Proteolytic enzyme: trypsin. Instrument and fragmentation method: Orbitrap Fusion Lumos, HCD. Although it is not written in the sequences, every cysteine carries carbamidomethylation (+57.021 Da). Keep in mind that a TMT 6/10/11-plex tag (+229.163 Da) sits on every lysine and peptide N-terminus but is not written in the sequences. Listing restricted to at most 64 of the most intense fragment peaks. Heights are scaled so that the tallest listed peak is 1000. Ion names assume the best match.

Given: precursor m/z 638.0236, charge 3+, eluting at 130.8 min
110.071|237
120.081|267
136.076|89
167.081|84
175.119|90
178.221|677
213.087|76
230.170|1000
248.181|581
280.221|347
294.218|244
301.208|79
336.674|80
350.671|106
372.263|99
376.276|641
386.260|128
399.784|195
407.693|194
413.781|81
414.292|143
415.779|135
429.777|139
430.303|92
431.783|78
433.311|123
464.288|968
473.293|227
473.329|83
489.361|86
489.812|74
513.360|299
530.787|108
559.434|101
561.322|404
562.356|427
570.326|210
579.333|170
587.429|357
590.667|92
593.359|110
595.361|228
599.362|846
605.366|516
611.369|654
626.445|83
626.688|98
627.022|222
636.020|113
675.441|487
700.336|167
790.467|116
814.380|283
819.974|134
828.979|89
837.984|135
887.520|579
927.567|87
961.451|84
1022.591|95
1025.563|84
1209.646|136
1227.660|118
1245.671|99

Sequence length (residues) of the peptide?
Residue count: 10.

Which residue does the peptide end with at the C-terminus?
That is lysine (K).

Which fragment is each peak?
y1 376.28, y2 562.36, y3 675.44, y4 790.47, y5 887.52, b1 587.43, b1^2 294.22, b3^2 386.26, b4^2 429.78, y9-98 1227.66, b5-98 927.57, b5-98^2 464.29, b7-98^2 570.33, a1 559.43, precursor-98^3 605.37, intact tag 230.17

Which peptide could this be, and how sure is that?
  KPSSS[+79.9663]PDLWK | 98%

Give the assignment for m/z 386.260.
For m/z 386.260, the assignment is b3^2: the first 3 residues (KPS), charge 2+.

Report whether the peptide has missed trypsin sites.
There are none.

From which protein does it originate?
Chromosome alignment-maintaining phosphoprotein 1 (Champ1, Q8K327), residues 430 to 439.